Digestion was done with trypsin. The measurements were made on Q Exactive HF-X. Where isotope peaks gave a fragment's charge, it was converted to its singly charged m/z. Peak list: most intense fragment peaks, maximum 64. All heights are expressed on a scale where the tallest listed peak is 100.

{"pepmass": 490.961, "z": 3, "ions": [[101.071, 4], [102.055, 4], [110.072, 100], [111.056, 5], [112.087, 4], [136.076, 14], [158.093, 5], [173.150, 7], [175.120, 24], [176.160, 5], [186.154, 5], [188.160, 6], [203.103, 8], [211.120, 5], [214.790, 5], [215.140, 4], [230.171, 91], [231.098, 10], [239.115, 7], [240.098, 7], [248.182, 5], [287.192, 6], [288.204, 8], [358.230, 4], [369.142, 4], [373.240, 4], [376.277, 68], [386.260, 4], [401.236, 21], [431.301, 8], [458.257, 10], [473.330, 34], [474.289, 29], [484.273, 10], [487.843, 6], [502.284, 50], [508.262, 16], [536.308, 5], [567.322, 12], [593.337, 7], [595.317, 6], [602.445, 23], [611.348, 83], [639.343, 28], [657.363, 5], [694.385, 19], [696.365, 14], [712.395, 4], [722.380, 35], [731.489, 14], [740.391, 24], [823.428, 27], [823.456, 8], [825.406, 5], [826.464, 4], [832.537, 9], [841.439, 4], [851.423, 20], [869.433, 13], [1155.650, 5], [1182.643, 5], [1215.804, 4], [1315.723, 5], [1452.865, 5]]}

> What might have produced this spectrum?
(tmt)-GNTHTEILK(tmt)
How sure: 99%
Next best: none in contention

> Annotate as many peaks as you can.
102.06	Imm-E
110.07	Imm-H
203.10	int TE-CO
211.12	int TH-CO
230.17	cleaved tag
231.10	int TE
239.12	int TH
287.19	b1
373.24	a2
376.28	y1
401.24	b2
474.29	a3
484.27	b3-H2O
502.28	b3
602.45	y3
611.35	a4
639.34	b4
712.40	a5
722.38	b5-H2O
731.49	y4
740.39	b5
832.54	y5
841.44	a6
851.42	b6-H2O
869.43	b6